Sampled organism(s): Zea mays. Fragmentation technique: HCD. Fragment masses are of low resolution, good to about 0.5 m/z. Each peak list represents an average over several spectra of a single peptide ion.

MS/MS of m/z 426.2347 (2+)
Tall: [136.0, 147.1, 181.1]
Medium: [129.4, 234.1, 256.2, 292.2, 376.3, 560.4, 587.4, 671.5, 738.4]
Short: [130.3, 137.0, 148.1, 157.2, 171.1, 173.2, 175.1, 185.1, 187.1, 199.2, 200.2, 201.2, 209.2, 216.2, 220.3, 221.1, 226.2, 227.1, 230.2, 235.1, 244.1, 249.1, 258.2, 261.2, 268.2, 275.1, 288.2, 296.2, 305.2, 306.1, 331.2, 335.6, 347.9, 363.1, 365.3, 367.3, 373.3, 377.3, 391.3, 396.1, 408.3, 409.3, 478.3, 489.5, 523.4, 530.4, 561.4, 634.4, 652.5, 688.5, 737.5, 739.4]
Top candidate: YQAIAASK
Certainty: 99%
Mods: none; Chemical formula: C38H62N10O12; Share of listed intensity explained: 29%; Cleavages seen: 7 of 7; Order not shown by the fragments: none
Assigned peaks: 147.1: y_1, 560.4: y_6, 234.1: y_2, 376.3: y_4, 671.5: y_7-NH3, 292.2: b_2, 305.2: y_3, 275.1: b_2-NH3, 288.2: y_3-NH3, 216.2: y_2-H2O, 363.1: b_3, 688.5: y_7, 561.4: y_6 13C, 530.4: b_5-NH3, 377.3: y_4 13C